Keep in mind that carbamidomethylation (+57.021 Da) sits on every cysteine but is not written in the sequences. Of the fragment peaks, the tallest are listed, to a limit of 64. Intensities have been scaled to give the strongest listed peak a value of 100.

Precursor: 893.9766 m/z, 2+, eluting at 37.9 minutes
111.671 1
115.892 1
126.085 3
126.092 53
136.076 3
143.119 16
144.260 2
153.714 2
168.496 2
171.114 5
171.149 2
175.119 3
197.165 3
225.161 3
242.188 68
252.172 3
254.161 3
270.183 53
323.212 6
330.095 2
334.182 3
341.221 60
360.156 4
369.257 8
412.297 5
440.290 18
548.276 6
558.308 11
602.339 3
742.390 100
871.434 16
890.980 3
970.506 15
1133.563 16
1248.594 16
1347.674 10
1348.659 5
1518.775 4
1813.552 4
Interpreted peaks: 175.119 y1; 558.308 y5; 742.390 y7; 871.434 y8; 970.506 y9; 1133.563 y10; 1248.594 y11; 1347.674 y12; 171.114 b1; 270.183 b2; 341.221 b3; 440.290 b4; 252.172 b2-H2O; 323.212 b3-H2O; 143.119 a1; 242.188 a2; 412.297 a4; 136.076 imm. Y
Match: [Acetyl]-KVAVVDYVEPSPQGTR (confidence 95%)
Calculated mass: 1785.9261 Da
Cleavages seen: 11 of 15
Protein match: Thioredoxin reductase 2, mitochondrial (TXNRD2, Q9NNW7)
Residues: 64-79
Taxon: Homo sapiens
Precursor neutral mass: 1785.939 Da

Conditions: organism=Homo sapiens. Enzymatic digestion was performed using trypsin. MS/MS fragmentation: HCD.